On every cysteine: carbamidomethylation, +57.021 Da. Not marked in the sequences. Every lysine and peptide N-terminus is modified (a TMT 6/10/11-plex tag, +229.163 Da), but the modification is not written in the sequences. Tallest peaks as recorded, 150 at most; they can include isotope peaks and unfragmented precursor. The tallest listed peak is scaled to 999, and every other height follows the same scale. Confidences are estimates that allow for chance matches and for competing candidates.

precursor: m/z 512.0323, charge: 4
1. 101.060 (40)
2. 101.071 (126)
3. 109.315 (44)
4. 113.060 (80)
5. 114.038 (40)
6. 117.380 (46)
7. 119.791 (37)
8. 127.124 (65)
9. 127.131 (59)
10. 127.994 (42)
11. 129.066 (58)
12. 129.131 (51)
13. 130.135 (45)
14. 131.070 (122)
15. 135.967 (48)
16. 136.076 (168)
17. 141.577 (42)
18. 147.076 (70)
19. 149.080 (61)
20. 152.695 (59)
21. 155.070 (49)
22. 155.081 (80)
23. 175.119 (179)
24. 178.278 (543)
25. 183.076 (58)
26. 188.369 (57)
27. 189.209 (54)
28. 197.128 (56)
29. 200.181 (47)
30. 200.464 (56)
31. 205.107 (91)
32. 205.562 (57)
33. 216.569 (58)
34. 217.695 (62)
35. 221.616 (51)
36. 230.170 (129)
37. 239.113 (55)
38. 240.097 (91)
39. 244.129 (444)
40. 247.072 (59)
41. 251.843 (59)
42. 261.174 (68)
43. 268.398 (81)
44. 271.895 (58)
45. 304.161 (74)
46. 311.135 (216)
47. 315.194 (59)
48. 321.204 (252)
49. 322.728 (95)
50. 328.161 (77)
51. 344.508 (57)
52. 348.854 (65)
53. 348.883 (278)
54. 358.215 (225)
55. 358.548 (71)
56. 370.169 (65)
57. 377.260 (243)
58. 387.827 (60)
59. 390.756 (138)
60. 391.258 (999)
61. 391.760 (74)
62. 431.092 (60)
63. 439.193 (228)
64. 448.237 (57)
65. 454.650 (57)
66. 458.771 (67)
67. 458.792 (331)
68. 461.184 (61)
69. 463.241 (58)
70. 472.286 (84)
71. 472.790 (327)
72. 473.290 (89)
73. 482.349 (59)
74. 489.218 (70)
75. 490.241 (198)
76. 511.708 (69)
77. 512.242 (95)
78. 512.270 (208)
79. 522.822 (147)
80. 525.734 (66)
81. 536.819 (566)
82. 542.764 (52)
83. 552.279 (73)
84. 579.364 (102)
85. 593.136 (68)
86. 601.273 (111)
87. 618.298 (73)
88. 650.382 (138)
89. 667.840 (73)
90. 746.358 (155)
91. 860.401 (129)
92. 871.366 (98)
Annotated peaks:
y1: 175.119
y2: 304.161
y3: 490.241
y4: 618.298
y5: 746.358
y6: 860.401
b2^2: 322.728
b3^2: 391.258
b3^3: 261.174
b4^2: 472.790
b5^2: 536.819
b5^3: 358.215
b7^2: 650.382
y4-NH3: 601.273
y8-NH3^2: 542.764
imm(Q): 101.071
imm(Y): 136.076
intact tag: 230.170
tag reporter: 127.124
tag reporter: 127.131
tag reporter: 129.131
tag reporter: 130.135
b5^3 iso1: 358.548
b3^2 iso1: 391.760
b4^2 iso1: 473.290
Suggested sequence: GKHYQINQQWER (0.99)
Formula: C86[13C]8H143N25[15N]2O24; Calculated monoisotopic mass: 2044.1008 Da; Precursor mass error: -0.4 ppm; Matched intensity: 39%; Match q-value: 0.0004; Cleavage: one end was not made by the enzyme; Order not fixed by the main ion series: G1-K2

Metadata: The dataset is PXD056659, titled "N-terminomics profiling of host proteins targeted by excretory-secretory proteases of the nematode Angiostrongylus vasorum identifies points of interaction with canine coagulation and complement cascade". The study covers Canis lupus familiaris and Angiostrongylus vasorum. Recorded for this sample: material: plasma (citrate); health: healthy; tmt channels: Angiostrongylus vasorum ESP-treated and PBS control, 5 dogs each; extract: post-polymer N-terminal peptides (TAILS). enzyme=trypsin. Spectra were recorded on Orbitrap Fusion Lumos using HCD fragmentation.